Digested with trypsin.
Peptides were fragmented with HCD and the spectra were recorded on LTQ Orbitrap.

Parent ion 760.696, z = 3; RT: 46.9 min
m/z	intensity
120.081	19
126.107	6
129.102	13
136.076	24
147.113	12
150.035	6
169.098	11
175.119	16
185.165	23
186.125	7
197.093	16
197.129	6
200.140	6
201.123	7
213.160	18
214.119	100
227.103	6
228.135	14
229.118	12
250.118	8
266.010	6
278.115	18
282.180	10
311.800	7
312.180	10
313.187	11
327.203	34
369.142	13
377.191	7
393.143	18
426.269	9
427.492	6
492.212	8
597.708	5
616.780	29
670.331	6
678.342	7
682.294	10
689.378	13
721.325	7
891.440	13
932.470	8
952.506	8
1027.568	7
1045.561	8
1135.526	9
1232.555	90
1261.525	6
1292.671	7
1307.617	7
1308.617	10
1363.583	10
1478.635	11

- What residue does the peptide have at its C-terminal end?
  Arginine (R)

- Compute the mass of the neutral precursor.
  2279.066 Da; that is (m/z − 1.00728) times 3.

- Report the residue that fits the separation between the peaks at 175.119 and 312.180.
  The gap comes to 137.061. The residue that fits is histidine (H), residue mass 137.059.

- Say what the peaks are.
  175.12 y1; 312.18 y2; 689.38 y5; 891.44 y7; 1232.56 y10; 616.78 y10^2; 1363.58 y11; 682.29 y11^2; 1478.64 y12; 214.12 b2; 327.20 b3; 426.27 b4; 197.09 b2-NH3; 186.13 a2; 185.17 IV-CO internal; 200.14 NI-CO internal; 213.16 IV internal; 227.10 PE internal; 228.14 NI internal; 250.12 NY-CO internal; 278.12 NY internal; 313.19 VVN internal; 393.14 NYD internal; 492.21 VNYD internal; 136.08 immonium Y

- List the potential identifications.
  VNIVVNYDMPEDSDTYLHR
Estimated confidence: 99%

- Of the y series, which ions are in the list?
  y1, y2, y5, y7, y10, y11 and y12.

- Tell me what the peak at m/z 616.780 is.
  Assignment for m/z 616.780: y10^2, i.e. the last 10 residues (PEDSDTYLHR), charge 2+.